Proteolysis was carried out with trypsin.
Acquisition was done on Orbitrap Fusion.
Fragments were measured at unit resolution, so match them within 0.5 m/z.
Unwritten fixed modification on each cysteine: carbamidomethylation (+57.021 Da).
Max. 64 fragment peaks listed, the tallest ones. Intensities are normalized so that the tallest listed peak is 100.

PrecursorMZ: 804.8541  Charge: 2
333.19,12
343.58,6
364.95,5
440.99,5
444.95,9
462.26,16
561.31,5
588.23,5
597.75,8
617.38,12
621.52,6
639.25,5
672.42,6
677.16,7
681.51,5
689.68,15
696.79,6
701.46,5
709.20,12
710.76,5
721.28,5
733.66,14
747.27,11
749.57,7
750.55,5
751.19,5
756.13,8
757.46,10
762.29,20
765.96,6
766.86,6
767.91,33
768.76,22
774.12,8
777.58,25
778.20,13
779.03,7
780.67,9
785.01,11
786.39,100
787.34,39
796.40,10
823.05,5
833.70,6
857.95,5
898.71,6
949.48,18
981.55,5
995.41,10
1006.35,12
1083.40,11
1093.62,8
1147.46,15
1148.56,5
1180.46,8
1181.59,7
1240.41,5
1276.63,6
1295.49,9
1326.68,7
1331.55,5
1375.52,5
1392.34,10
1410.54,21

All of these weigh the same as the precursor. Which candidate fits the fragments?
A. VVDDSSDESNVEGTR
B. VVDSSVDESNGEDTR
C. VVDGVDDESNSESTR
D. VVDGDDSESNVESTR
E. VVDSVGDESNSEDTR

Best fit: A
In terms of matched b and y ions, the counts are 11 for A, 4 for B, 3 for C, 2 for D and 4 for E.

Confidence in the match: 99%
Explained peaks:
- 333.19: y3
- 462.26: y4
- 561.31: y5
- 762.29: y7
- 1006.35: y9
- 1093.62: y10
- 1147.46: b11
- 1148.56: b11 isotope
- 1180.46: y11
- 1181.59: y11 isotope
- 1276.63: b12
- 1295.49: y12
- 1410.54: y13